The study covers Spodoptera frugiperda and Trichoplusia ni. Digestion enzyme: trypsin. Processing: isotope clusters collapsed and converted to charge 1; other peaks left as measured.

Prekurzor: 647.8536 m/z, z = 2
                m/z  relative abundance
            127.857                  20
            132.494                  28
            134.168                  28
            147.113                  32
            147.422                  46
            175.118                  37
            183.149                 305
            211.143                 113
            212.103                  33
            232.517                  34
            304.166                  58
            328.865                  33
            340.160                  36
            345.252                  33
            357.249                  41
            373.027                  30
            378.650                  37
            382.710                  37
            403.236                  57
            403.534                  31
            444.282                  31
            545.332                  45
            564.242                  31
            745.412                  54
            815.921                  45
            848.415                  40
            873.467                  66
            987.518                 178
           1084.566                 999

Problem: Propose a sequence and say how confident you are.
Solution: PLPNQAETSPIK (confidence 0.99)

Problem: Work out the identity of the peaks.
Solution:
  1084.566 y10
  183.149 a2
  987.518 y9
  211.143 b2
  873.467 y8
  745.412 y7
  545.332 y5
  357.249 y3
  340.160 int. PNQ
  212.103 int. PN
  147.113 y1
  444.282 y4